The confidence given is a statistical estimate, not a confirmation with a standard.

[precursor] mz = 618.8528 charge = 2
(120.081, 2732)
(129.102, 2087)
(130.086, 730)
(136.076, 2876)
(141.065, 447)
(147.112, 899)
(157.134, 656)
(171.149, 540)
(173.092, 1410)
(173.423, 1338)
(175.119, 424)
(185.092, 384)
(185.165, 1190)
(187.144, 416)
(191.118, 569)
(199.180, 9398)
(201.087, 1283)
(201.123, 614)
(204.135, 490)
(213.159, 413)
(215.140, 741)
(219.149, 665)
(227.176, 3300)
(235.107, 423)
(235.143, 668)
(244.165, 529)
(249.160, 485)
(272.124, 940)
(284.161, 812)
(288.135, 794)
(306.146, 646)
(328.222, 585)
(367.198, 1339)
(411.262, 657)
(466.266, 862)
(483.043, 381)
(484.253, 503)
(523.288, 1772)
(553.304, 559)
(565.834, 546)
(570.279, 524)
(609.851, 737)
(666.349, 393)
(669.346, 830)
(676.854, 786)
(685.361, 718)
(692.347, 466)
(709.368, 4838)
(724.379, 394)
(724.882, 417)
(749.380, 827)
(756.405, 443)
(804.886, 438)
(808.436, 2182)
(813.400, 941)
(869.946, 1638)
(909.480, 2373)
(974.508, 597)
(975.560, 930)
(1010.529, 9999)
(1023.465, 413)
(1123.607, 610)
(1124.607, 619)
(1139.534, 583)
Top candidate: IITTVWGVGYK
Reliability: 0.99
Mods: none
Molecular formula: C60H93N13O15
Calculated monoisotopic mass: 1235.6914 Da
Intensity explained: 62%
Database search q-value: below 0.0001
What each peak is: [(1010.529, "y9"), (199.180, "a2"), (709.368, "y6"), (227.176, "b2"), (136.076, "imm Y"), (909.480, "y8"), (808.436, "y7"), (129.102, "y1-H2O"), (523.288, "y5"), (367.198, "y3"), (147.112, "y1"), (466.266, "y4"), (215.140, "int IT"), (609.851, "parent-H2O^2"), (130.086, "y1-NH3"), (411.262, "b4-H2O"), (1124.607, "y10+i"), (201.123, "int TV"), (1123.607, "y10"), (328.222, "b3"), (553.304, "y10-H2O^2"), (692.347, "y6-NH3"), (187.144, "int IT-CO")]

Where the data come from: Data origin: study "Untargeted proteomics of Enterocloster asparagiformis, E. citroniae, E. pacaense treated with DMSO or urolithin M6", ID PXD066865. Sample conditions: material: cell lysate; treatment: vehicle (DMSO); time: 4 h. Digestion protease: trypsin. Data acquired on Orbitrap Fusion.